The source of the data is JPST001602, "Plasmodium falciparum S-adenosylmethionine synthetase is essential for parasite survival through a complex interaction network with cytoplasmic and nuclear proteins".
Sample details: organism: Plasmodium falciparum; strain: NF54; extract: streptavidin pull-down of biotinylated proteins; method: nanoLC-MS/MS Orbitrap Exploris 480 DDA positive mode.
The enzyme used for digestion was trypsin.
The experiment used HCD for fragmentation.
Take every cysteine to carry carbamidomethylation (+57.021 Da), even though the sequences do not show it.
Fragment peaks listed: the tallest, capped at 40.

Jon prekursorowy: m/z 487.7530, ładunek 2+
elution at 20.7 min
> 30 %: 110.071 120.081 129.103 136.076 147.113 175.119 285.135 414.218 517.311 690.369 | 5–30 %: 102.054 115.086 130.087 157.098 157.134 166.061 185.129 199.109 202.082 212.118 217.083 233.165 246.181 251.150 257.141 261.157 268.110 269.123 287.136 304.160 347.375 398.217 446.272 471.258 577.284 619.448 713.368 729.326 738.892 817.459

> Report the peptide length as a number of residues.
Length: 8 residues.

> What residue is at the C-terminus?
That is lysine (K).

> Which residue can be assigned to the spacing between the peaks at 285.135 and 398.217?
The gap amounts to 113.082; the matching residue is leucine or isoleucine (L/I) at residue mass 113.084.

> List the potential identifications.
FHISDEVK
Match confidence: 0.99

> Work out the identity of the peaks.
147.113 is y1, 246.181 is y2, 577.284 is y5, 690.369 is y6, 414.218 is y7 2+, 285.135 is b2, 398.217 is b3, 729.326 is b6, 129.103 is y1-H2O, 130.087 is y1-NH3, 257.141 is a2, 251.150 is int HI, 102.054 is imm. E, 110.071 is imm. H, 120.081 is imm. F

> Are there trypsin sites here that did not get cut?
No missed sites.

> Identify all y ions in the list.
y1, y2, y5, y6 and y7.